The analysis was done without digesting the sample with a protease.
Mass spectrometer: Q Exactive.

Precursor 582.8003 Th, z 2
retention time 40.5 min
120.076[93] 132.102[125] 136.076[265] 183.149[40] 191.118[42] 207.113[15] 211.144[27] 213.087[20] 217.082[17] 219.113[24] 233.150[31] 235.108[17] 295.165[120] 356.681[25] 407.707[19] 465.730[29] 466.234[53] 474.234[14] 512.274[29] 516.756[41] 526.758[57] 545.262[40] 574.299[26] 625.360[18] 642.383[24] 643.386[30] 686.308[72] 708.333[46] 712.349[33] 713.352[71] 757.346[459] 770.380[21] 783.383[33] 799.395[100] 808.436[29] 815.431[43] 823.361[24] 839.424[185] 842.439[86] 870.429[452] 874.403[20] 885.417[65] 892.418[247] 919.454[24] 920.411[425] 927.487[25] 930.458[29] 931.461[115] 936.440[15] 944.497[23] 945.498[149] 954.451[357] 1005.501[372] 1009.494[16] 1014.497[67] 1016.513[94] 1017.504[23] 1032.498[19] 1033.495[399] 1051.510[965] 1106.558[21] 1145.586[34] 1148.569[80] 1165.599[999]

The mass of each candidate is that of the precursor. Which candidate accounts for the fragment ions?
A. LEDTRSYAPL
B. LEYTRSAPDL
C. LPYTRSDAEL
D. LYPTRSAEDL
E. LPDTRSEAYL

E, that is, LPDTRSEAYL.

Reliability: 0.99
Marked peaks: {"132.102": "y1+", "136.076": "immonium Y", "183.149": "a2+", "207.113": "internal-AY-CO", "211.144": "b2+", "213.087": "internal-PD", "217.082": "internal-DT", "235.108": "internal-AY", "295.165": "y2+", "474.234": "internal-TRSE", "686.308": "internal-PDTRSE", "799.395": "b7+", "839.424": "y7+", "842.439": "a8+", "870.429": "b8+", "936.440": "y8-H2O+", "954.451": "y8+", "1005.501": "a9+", "1033.495": "b9+", "1051.510": "y9+"}